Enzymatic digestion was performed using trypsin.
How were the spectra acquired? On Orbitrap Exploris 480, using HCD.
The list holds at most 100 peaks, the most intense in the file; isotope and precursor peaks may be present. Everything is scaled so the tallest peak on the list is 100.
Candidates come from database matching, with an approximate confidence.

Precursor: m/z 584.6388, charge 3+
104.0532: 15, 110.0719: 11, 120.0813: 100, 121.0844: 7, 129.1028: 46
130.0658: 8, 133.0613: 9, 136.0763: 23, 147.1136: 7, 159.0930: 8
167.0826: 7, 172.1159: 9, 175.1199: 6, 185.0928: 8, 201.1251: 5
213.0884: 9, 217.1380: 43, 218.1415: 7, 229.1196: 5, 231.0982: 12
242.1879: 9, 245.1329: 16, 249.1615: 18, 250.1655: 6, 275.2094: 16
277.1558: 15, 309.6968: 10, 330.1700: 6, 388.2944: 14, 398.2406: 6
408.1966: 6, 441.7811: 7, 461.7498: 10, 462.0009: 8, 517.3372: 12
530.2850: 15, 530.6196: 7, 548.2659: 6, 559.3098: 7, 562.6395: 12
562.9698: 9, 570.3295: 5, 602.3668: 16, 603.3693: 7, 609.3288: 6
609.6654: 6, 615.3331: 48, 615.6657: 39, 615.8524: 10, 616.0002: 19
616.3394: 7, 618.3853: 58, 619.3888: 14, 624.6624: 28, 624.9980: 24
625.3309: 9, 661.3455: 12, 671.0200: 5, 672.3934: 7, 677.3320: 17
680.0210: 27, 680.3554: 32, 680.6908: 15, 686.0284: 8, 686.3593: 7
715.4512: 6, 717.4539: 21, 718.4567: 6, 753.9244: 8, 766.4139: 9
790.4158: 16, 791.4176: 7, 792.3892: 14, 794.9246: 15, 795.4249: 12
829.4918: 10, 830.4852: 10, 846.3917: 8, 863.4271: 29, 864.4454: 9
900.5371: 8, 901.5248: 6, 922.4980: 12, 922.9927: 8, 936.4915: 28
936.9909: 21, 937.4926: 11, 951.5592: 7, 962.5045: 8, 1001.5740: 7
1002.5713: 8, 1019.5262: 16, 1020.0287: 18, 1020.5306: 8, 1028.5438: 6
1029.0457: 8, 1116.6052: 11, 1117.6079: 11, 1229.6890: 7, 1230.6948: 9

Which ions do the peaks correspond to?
[(133.0613, "y1 +N"), (548.2659, "y4 +RQM"), (661.3455, "y5 +L"), (792.3892, "y6 +M"), (863.4271, "y7 +A"), (962.5045, "y8 +V"), (677.3320, "b6"), (790.4158, "b7 +I"), (846.3917, "y7-17"), (104.0532, "imm(M)"), (120.0813, "imm(F)"), (121.0844, "imm(F) isotope"), (791.4176, "b7 isotope")]

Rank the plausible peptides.
  GFKSEQIVAMLRQMN, secure
Probable second peptide in the scan: MLYLLDTANLADIKR/3 at m/z 584.00, with y1 175.1199, b2 245.1329, b3 408.1966, y5 602.3668, y6 715.4512, y7 829.4918, y8 900.5371, y9 1001.5740, y10 1116.6052, y11 1229.6890